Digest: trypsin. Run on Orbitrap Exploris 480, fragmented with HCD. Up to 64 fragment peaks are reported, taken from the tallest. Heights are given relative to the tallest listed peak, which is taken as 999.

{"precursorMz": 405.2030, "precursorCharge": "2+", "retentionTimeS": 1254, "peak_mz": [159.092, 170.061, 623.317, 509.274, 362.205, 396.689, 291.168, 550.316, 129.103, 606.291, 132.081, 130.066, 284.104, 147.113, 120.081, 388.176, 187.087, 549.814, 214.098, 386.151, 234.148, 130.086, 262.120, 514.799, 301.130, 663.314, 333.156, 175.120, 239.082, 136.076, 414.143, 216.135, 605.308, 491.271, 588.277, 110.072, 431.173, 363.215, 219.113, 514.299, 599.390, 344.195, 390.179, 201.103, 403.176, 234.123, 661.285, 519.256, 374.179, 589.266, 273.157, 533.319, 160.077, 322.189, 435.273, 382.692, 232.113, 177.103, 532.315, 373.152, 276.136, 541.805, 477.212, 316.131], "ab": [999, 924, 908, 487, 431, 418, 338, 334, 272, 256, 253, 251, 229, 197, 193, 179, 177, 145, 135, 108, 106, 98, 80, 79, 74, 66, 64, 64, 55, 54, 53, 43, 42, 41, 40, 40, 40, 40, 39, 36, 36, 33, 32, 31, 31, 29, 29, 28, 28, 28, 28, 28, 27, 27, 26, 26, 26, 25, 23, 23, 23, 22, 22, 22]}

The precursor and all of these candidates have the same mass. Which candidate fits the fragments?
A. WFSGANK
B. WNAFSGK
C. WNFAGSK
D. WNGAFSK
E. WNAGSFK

C fits best. b and y ions with a match: 2 for A, 5 for B, 7 for C, 5 for D and 4 for E.

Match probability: 0.99
Fragment matches: 159.092 Imm-W; 623.317 y6; 509.274 y5; 362.205 y4; 396.689 prec-NH3++; 291.168 y3; 129.103 y1-H2O; 606.291 y6-NH3; 284.104 b2-NH3; 147.113 y1; 120.081 Imm-F; 234.148 y2; 130.086 y1-NH3; 262.120 int. NF; 301.130 b2; 333.156 int. NFA; 216.135 y2-H2O; 605.308 y6-H2O; 431.173 b3-NH3; 219.113 int. FA; 344.195 y4-H2O; 390.179 int. NFAG; 234.123 int. NF-CO; 273.157 y3-H2O; 276.136 int. FAG